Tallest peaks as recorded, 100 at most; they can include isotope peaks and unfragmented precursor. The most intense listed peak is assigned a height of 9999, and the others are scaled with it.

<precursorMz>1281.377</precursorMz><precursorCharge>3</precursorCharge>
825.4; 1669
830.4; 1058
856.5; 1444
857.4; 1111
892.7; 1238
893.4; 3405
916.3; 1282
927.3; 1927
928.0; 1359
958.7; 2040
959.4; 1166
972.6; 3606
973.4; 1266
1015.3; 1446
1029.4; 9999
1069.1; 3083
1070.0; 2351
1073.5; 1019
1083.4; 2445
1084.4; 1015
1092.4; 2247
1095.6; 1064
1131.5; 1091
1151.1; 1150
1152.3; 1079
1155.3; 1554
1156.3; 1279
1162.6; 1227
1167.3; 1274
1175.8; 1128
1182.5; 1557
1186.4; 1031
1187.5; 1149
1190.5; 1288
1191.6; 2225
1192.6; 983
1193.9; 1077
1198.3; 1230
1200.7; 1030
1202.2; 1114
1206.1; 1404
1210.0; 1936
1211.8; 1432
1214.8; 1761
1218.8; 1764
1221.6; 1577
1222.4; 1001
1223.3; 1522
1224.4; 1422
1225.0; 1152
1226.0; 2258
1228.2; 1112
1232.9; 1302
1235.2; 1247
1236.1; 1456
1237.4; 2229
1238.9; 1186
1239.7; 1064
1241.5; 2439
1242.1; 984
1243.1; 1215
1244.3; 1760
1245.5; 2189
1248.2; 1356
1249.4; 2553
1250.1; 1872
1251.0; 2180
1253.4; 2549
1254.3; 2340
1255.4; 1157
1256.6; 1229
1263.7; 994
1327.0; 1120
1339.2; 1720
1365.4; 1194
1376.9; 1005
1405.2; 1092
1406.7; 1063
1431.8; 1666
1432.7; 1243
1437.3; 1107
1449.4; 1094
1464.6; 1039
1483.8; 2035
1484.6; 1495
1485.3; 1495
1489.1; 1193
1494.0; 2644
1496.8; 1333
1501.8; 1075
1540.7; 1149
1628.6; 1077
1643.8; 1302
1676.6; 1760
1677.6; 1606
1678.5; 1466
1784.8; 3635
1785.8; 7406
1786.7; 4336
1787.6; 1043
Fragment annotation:
mz,ion
830.4,y5
1092.4,y7 +FD
1191.6,y8 +V
1784.8,y14
893.4,y14^2
1253.4,b9
972.6,b17^2
1029.4,b18^2 +I
1676.6,b14 or b30^2
1192.6,y8 iso1
1254.3,b9 iso1
Peptide candidates:
#1 [TMT6plex]-LTISPDYAYGATGHPGIIPPNATLVFDVELLK[TMT6plex] via the M+1 peak [25%]
#2 [TMT6plex]-LTISPDYAYGATGHPGIIPPN[Deamidated]ATLVFDVELLK[TMT6plex] [25%]
#3 other [50%]
The extra dalton could be deamidation or an isotope peak.
Observed mass: 3841.109 Da (M+1 peak)

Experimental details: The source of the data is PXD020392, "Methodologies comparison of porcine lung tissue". The sample comes from Sus scrofa domesticus. Recorded for this sample: material: lung tissue; tmt mix: control and hydrogen sulfide inhalation lung samples; fraction: fraction 4. Protease for the digest: trypsin. Data were collected with CID fragmentation on Orbitrap Fusion Lumos. Fragments were measured at unit resolution, so match them within 0.5 m/z.